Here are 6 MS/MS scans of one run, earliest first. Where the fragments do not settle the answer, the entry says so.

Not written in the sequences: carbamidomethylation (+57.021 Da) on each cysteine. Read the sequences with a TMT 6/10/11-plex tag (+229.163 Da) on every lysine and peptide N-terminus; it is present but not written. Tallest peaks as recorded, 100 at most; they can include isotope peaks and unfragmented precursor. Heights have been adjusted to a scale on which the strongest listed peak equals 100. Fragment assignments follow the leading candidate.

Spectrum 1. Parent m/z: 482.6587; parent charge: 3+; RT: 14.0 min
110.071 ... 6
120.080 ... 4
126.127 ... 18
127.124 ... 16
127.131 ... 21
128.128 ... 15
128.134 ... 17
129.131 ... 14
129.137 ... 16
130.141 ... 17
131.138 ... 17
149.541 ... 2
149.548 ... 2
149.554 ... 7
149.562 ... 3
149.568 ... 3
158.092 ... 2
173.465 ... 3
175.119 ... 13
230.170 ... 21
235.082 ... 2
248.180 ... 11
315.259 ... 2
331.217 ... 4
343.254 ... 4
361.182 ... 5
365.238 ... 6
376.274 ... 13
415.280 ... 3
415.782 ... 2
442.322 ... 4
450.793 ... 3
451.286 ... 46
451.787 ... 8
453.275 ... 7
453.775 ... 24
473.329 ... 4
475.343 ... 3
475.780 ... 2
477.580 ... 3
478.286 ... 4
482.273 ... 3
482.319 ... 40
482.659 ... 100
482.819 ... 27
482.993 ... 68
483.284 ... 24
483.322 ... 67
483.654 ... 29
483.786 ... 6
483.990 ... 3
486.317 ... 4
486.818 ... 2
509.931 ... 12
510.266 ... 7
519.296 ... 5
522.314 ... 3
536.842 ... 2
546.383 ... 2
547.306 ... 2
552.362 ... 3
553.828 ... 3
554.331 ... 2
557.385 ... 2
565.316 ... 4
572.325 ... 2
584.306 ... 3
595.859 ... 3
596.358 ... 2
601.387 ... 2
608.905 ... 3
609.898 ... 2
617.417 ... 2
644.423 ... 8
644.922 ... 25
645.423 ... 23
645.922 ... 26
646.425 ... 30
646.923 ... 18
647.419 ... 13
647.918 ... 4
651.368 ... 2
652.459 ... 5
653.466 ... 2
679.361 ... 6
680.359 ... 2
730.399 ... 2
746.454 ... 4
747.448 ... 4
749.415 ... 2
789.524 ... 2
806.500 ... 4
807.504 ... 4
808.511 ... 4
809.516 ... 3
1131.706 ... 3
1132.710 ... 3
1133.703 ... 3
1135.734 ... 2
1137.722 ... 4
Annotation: y1 +K = 376.274, y2 +V = 475.343, y3 +A = 546.383, y4 +A = 617.417, y5 +E = 746.454, y6^2 +K = 552.362, b1 +L = 343.254, b3^2 +KE = 415.280, b4^2 +A = 450.793, b5^2 +A = 486.317, a1 = 315.259, p^3 = 482.659, tag ion = 230.170, reporter ion = 126.127, reporter ion = 127.124, reporter ion = 127.131, reporter ion = 128.128, reporter ion = 128.134, reporter ion = 129.131, reporter ion = 129.137, reporter ion = 130.141, reporter ion = 131.138, b3^2 iso1 = 415.782, p^3 iso1 = 482.993, b5^2 iso1 = 486.818
Call: LKEAAVK (high)
Elemental formula: C58[13C]12H123N12[15N]3O16 | Taxon: Chaetomium thermophilum

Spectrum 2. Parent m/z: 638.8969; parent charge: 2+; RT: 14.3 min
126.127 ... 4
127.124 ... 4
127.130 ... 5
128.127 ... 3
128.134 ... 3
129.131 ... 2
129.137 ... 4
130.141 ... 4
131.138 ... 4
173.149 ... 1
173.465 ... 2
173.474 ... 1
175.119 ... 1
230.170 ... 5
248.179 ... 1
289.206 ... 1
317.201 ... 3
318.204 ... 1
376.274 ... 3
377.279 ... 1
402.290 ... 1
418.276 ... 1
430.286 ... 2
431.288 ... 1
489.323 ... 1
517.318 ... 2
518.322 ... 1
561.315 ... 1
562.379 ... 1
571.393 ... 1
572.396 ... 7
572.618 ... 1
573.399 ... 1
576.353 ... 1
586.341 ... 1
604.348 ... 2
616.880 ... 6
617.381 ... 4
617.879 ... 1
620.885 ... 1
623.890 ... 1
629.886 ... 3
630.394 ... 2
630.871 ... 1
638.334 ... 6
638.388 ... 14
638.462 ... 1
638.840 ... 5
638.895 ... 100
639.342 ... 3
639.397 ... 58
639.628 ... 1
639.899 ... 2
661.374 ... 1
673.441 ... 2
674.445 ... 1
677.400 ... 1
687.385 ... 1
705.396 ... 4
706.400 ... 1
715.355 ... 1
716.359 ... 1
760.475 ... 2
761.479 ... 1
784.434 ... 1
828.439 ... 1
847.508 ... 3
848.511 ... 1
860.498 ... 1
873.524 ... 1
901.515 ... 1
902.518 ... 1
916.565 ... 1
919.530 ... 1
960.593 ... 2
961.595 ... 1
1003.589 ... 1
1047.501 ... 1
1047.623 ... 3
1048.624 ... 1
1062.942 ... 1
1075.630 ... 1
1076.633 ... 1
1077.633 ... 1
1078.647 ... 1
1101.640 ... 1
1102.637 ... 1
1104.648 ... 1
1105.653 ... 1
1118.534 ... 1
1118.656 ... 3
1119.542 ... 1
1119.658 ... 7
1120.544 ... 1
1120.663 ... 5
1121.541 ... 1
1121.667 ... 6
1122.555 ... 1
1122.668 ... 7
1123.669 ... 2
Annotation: y1 +K = 376.274, y3 +PV = 572.396, y4 +T = 673.441, y5 +S = 760.475, y6 +S = 847.508, y7 +L = 960.593, b1 +S = 317.201, b2 +L = 430.286, b3 +S = 517.318, b4 +S = 604.348, b5 +T = 705.396, b7 +PV = 901.515, b4-H2O = 586.341, b5-H2O = 687.385, b6-H2O = 784.434, a1 = 289.206, a2 = 402.290, a3 = 489.323, a4 = 576.353, a5 = 677.400, a7 = 873.524, p-H2O^2 = 629.886, p^2 = 638.895, tag ion = 230.170, reporter ion = 126.127, reporter ion = 127.124, reporter ion = 127.130, reporter ion = 128.127, reporter ion = 128.134, reporter ion = 129.131, reporter ion = 129.137, reporter ion = 130.141, reporter ion = 131.138, b1 iso1 = 318.204, y1 iso1 = 377.279, b2 iso1 = 431.288, b3 iso1 = 518.322, y3 iso1 = 573.399, p-H2O^2 iso1 = 630.394, p^2 iso1 = 639.397, p^2 iso2 = 639.899, y4 iso1 = 674.445, b5 iso1 = 706.400, y5 iso1 = 761.479, y6 iso1 = 848.511, b7 iso1 = 902.518, y7 iso1 = 961.595
Call: SLSSTPVK (very high)
Elemental formula: C51[13C]8H103N11[15N]2O17 | Taxon: Chaetomium thermophilum

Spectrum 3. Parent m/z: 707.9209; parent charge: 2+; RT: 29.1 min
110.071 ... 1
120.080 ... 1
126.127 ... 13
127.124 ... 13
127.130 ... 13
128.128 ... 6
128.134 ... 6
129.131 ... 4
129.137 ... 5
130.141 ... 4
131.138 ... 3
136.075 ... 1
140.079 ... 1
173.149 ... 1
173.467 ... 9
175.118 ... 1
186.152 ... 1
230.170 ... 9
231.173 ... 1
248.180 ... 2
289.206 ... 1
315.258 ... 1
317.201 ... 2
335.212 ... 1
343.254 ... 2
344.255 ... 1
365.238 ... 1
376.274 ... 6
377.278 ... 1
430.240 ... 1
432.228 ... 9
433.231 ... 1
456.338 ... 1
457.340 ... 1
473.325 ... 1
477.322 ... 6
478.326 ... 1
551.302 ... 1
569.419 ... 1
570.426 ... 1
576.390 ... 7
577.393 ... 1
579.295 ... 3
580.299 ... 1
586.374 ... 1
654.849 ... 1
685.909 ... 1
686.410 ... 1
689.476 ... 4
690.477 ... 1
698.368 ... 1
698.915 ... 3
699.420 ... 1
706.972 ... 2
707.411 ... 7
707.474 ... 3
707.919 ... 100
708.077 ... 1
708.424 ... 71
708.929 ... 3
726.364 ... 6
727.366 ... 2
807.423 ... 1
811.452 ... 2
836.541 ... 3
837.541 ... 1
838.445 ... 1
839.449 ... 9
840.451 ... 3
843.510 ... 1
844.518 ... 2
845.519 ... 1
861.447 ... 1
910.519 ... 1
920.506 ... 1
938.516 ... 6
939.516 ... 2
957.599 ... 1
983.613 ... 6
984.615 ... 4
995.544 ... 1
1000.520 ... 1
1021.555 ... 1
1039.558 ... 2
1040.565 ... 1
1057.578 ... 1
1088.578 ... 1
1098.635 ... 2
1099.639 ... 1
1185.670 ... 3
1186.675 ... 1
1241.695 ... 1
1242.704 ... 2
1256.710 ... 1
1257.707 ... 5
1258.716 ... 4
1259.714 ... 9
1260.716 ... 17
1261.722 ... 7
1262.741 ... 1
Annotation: y1 +K = 376.274, y2 +T = 477.322, y3 +V = 576.390, y4 +L = 689.476, y5 +F = 836.541, y6 +F = 983.613, y7 +D = 1098.635, b1 +S = 317.201, b2 +D = 432.228, b3 +F = 579.295, b4 +F = 726.364, b5 +L = 839.449, b6 +V = 938.516, b7 +T = 1039.558, b6-H2O = 920.506, b7-H2O = 1021.555, a1 = 289.206, a3 = 551.302, a4 = 698.368, a5 = 811.452, a6 = 910.519, p-H2O^2 = 698.915, p^2 = 707.919, immonium F = 120.080, tag ion = 230.170, reporter ion = 126.127, reporter ion = 127.124, reporter ion = 127.130, reporter ion = 128.128, reporter ion = 128.134, reporter ion = 129.131, reporter ion = 129.137, reporter ion = 130.141, reporter ion = 131.138, tag ion iso1 = 231.173, y1 iso1 = 377.278, b2 iso1 = 433.231, y2 iso1 = 478.326, y3 iso1 = 577.393, b3 iso1 = 580.299, y4 iso1 = 690.477, p-H2O^2 iso1 = 699.420, p^2 iso1 = 708.424, p^2 iso2 = 708.929, b4 iso1 = 727.366, y5 iso1 = 837.541, b5 iso1 = 840.451, b6 iso1 = 939.516, y6 iso1 = 984.615, b7 iso1 = 1040.565, y7 iso1 = 1099.639
Call: SDFFLVTK (very high)
Elemental formula: C62[13C]8H109N11[15N]2O17 | Taxon: Chaetomium thermophilum

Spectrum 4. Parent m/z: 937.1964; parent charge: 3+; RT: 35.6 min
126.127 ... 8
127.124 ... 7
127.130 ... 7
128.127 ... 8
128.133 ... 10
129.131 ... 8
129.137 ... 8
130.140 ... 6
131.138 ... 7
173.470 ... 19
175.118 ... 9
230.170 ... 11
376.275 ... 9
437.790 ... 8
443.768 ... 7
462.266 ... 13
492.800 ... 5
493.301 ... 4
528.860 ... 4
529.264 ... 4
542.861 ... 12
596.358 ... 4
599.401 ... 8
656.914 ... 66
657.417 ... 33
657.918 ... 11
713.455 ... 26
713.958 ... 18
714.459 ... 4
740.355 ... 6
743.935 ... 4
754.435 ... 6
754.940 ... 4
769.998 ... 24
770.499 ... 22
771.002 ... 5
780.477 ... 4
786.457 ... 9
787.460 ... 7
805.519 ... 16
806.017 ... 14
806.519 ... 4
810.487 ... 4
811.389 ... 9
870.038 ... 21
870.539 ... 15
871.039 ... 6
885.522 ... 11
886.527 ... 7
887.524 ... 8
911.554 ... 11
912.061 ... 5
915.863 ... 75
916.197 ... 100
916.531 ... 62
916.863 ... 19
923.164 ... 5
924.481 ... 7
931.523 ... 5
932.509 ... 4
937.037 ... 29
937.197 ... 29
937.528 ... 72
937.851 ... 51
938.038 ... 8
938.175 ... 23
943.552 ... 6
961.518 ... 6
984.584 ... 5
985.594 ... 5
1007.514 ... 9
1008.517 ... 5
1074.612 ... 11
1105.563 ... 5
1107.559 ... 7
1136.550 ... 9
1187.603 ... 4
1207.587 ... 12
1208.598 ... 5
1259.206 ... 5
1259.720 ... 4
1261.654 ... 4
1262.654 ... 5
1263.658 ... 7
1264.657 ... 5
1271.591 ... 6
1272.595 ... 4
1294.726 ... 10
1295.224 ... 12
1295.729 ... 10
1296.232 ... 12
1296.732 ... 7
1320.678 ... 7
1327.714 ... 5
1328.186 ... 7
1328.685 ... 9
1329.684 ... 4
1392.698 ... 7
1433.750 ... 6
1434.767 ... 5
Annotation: y1 +R = 175.118, y4 +SSL = 462.266, y6 +YD = 740.355, y7 +A = 811.389, y8 +I = 924.481, y11 +AEM(+15.99) = 1271.591, b4^2 = 437.790, b6^2 +PI = 542.861, b7^2 +L = 599.401, b8^2 +D = 656.914, b9^2 +I = 713.455, b10^2 +L = 769.998, b11^2 +A = 805.519, b12^2 +E = 870.038, b13^2 +M(+15.99) = 943.552, y9-CH4SO = 1007.514, y10-CH4SO = 1136.550, y11-CH4SO = 1207.587, y12-CH4SO = 1320.678, p-CH4SO^3 = 915.863, p-NH3^3 = 931.523, p^3 = 937.197, tag ion = 230.170, reporter ion = 126.127, reporter ion = 127.124, reporter ion = 127.130, reporter ion = 128.127, reporter ion = 128.133, reporter ion = 129.131, reporter ion = 129.137, reporter ion = 130.140, reporter ion = 131.138, b8^2 iso1 = 657.417, b8^2 iso2 = 657.918, b9^2 iso1 = 713.958, b9^2 iso2 = 714.459, b10^2 iso1 = 770.499, b10^2 iso2 = 771.002, b11^2 iso1 = 806.017, b11^2 iso2 = 806.519, b12^2 iso1 = 870.539, b12^2 iso2 = 871.039, p-CH4SO^3 iso1 = 916.197, p-CH4SO^3 iso2 = 916.531, p-CH4SO^3 iso3 = 916.863, p^3 iso1 = 937.528, y9-CH4SO iso1 = 1008.517, y11-CH4SO iso1 = 1208.598, y11 iso1 = 1272.595
Call: TVSKPILDILAEM(+15.99)IAYDSSLR (very high)
Elemental formula: C120[13C]8H215N27[15N]2O38S | Taxon: Chaetomium thermophilum

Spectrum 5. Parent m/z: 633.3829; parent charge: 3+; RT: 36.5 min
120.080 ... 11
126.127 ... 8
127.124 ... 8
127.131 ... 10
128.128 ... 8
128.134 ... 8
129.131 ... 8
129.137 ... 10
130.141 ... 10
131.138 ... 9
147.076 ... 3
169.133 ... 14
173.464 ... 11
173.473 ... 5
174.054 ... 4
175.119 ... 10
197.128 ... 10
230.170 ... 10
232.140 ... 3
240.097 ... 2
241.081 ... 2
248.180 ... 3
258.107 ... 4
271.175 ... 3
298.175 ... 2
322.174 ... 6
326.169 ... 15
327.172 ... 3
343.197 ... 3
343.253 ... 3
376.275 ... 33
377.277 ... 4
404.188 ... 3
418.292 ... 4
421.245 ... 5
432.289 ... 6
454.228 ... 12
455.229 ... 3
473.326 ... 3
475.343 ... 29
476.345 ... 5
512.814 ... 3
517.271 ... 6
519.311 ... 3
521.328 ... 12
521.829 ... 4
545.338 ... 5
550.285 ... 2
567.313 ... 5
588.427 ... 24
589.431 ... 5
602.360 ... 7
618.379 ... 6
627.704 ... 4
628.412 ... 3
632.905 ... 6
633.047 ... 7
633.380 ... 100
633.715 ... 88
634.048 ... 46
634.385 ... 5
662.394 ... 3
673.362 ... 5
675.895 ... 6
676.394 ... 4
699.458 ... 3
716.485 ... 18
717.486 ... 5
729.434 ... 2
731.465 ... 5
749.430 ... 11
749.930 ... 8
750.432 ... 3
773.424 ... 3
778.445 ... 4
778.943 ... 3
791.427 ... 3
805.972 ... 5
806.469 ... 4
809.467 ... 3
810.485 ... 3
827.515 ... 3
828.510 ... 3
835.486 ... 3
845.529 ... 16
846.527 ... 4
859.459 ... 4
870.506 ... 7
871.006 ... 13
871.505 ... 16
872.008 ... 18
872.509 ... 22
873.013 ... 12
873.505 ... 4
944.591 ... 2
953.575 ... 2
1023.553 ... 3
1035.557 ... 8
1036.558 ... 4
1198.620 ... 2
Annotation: y1 +R = 175.119, y6 = 809.467, y8 +PE = 1035.557, y9 +Y = 1198.620, y10^2 +K = 778.445, b1 +I = 343.253, b3^2 +KY = 432.289, b5^2 +PE = 545.338, b6^2 +N = 602.360, b7^2 +F = 675.895, b8^2 +F = 749.430, b9^2 +I = 805.972, y2-NH3 = 271.175, p-NH3^3 = 627.704, p^3 = 633.380, immonium F = 120.080, tag ion = 230.170, reporter ion = 126.127, reporter ion = 127.124, reporter ion = 127.131, reporter ion = 128.128, reporter ion = 128.134, reporter ion = 129.131, reporter ion = 129.137, reporter ion = 130.141, reporter ion = 131.138, p^3 iso1 = 633.715, p^3 iso2 = 634.048, p^3 iso3 = 634.385, b7^2 iso1 = 676.394, b8^2 iso1 = 749.930, b8^2 iso2 = 750.432, y10^2 iso1 = 778.943, b9^2 iso1 = 806.469, y8 iso1 = 1036.558
Call: IKYPENFFILR (moderate); alternatively LKYPENFFLLR (very low)

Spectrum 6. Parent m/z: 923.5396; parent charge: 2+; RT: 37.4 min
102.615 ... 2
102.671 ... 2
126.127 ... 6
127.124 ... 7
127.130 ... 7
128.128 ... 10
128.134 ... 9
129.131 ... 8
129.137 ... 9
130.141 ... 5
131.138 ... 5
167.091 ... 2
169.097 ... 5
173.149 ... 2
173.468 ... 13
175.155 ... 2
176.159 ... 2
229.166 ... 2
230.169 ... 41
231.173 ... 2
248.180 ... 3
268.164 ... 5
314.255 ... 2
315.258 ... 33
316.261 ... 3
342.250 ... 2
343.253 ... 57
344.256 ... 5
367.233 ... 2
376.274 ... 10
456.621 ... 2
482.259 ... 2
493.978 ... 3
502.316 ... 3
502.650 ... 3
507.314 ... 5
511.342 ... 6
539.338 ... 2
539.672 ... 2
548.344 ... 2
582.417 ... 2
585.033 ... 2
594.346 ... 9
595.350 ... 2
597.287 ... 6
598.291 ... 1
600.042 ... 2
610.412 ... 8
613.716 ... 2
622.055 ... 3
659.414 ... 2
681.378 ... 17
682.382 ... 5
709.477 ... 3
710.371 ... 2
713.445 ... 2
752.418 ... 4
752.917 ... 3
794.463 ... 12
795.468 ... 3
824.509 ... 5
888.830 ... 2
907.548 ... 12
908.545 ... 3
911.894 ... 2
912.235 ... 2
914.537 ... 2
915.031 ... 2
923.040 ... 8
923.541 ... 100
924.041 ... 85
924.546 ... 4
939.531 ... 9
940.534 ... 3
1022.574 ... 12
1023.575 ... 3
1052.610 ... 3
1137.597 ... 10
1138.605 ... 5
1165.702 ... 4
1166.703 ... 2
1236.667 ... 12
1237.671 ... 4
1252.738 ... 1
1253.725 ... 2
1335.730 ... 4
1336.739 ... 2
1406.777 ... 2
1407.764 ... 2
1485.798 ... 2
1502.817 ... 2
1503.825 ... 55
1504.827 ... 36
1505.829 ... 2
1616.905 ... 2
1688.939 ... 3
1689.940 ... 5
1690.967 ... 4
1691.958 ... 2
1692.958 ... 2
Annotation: y1 +K = 376.274, y2 +M = 507.314, y3 +S = 594.346, y4 +S = 681.378, y5 +I = 794.463, y6 +I = 907.548, y7 +D = 1022.574, y8 +D = 1137.597, y9 +V = 1236.667, y10 +V = 1335.730, y11 +A = 1406.777, y12 +P = 1503.825, y12^2 = 752.418, b1 +I = 343.253, b3 +PA = 511.342, b4 +V = 610.412, b5 +V = 709.477, b6 +D = 824.509, b7 +D = 939.531, b8 +I = 1052.610, b9 +I = 1165.702, b10 +S = 1252.738, y12-H2O = 1485.798, a1 = 315.258, a4 = 582.417, p-H2O^2 = 914.537, p^2 = 923.541, int(PA) = 169.097, int(PAV) = 268.164, int(PAVV) = 367.233, int(PAVVD) = 482.259, int(PAVVDD) = 597.287, tag ion = 230.169, reporter ion = 126.127, reporter ion = 127.124, reporter ion = 127.130, reporter ion = 128.128, reporter ion = 128.134, reporter ion = 129.131, reporter ion = 129.137, reporter ion = 130.141, reporter ion = 131.138, tag ion iso1 = 231.173, a1 iso1 = 316.261, b1 iso1 = 344.256, y3 iso1 = 595.350, int(PAVVDD) iso1 = 598.291, y4 iso1 = 682.382, y12^2 iso1 = 752.917, y5 iso1 = 795.468, y6 iso1 = 908.545, p-H2O^2 iso1 = 915.031, p^2 iso1 = 924.041, p^2 iso2 = 924.546, b7 iso1 = 940.534, y7 iso1 = 1023.575, y8 iso1 = 1138.605, b9 iso1 = 1166.703, y9 iso1 = 1237.671, y10 iso1 = 1336.739, y12 iso1 = 1504.827, y12 iso2 = 1505.829
Call: IPAVVDDIISSMK (very high)
Elemental formula: C77[13C]8H146N16[15N]2O24S | Taxon: Chaetomium thermophilum

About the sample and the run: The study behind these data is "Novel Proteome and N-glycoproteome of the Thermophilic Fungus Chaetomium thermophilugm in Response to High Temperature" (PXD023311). Species sampled: Thermochaetoides thermophila. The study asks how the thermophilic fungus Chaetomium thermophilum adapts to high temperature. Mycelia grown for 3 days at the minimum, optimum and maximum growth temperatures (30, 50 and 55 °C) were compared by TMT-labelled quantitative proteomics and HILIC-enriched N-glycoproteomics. The sample was digested using trypsin. Data were collected with HCD fragmentation on Q Exactive Plus.